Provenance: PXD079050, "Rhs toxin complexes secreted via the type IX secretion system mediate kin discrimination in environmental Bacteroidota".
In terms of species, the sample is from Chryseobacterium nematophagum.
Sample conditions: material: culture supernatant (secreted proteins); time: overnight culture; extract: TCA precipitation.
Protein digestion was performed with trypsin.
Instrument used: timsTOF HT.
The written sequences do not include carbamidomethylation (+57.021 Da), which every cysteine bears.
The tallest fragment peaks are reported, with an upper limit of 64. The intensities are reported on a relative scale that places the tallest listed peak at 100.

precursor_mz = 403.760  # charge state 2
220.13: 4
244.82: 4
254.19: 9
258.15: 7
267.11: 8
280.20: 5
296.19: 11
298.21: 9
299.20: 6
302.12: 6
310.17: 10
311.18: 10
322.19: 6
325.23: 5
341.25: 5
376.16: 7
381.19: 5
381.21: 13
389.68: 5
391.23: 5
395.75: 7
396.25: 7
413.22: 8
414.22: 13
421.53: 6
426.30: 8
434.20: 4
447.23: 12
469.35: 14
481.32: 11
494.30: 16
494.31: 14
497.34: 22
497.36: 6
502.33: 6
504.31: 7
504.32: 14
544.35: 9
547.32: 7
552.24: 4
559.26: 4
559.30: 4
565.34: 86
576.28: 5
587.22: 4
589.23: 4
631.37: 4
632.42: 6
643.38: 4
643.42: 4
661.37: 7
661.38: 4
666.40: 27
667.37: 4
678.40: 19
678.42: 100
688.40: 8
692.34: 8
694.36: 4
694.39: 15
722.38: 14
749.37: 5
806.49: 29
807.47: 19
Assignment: KLALAYK
Confidence: secure
Close rivals: none close
Modifications: none | Monoisotopic mass: 805.5062 Da | Matched intensity: 39% | Bonds covered: 5 of 6 | Measured neutral mass: 805.505 Da | Order not shown by the fragments: Y6-K7
Labelled peaks: {"b3-NH3": 296.19, "int(LAL)": 298.21, "y2": 310.17, "y3": 381.21, "b4": 426.30, "y4": 494.30, "b5": 497.34, "y5": 565.34, "b6-NH3": 643.38, "y6-NH3": 661.38, "y6": 678.42}